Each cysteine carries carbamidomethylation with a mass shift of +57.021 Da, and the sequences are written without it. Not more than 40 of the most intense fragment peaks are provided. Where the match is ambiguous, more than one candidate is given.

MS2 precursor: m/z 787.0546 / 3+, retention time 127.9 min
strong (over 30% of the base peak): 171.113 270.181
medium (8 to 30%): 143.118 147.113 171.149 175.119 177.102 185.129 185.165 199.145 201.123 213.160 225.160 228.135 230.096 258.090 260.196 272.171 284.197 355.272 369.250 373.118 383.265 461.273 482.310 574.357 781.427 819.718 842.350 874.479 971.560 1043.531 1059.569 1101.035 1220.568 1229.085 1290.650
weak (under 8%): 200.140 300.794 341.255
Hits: {"AMDPQAEVLLAYEM[Oxidation]NGQPLPR": 0.90}
Mods: oxidation on M14
Elemental formula: C102H163N27O33S2
Mass error: +3.0 ppm
Share of listed intensity explained: 12%
Bond coverage: 5 of 20
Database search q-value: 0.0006
Measured neutral mass: 2358.142 Da
Order not shown by the fragments: A1-A11, Y12-M14, N15-Q17, P18-L19
Fragment matches: 175.119 -> y1, 272.171 -> y2, 482.310 -> y4, 781.427 -> y7, 1220.568 -> y10

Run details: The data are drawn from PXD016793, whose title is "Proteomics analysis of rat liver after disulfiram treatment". This one is from Rattus norvegicus. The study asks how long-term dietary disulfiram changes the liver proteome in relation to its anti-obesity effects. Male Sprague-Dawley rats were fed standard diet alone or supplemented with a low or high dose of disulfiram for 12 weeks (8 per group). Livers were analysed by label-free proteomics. Proteins were subjected to digestion with trypsin. The instrument in this experiment was Q Exactive; ions were fragmented by HCD.